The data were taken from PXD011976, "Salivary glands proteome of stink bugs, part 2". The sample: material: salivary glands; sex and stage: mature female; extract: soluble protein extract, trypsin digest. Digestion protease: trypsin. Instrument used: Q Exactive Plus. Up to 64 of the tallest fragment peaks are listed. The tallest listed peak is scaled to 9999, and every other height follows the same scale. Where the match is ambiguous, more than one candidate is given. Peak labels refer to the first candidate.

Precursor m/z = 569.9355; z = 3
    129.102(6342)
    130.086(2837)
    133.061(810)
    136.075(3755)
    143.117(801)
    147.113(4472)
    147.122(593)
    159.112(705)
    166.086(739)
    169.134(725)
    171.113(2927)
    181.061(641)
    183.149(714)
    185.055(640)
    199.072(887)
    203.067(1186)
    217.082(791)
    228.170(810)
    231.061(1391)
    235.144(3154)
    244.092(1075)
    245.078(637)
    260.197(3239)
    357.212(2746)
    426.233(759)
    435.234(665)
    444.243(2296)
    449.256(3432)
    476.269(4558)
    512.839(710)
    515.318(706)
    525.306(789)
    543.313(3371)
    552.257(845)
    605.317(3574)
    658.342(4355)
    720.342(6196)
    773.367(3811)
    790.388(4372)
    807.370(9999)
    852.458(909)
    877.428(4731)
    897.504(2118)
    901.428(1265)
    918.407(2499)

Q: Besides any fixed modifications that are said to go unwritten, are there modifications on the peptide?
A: Nope.

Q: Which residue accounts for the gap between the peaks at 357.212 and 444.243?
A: The two peaks differ by 87.031; this matches serine (S), residue mass 87.032.

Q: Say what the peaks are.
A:
y1	147.113
y2	260.197
y4	476.269
y5	605.317
y6	720.342
y7	807.370
b2	228.170
b3	357.212
b4	444.243
b5	543.313
b6	658.342
b7	773.367
b8	901.428
y1-18	129.102
y1-17	130.086
y8-17	918.407
b4-18	426.233
b5-18	525.306
a5	515.318
internal-SD-18	185.055
internal-ES-18	199.072
internal-SD	203.067
internal-ES	217.082
internal-DD	231.061
internal-DQ	244.092
internal-DE	245.078

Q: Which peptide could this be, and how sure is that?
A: KVESVDDQSDESELK
Confidence: confident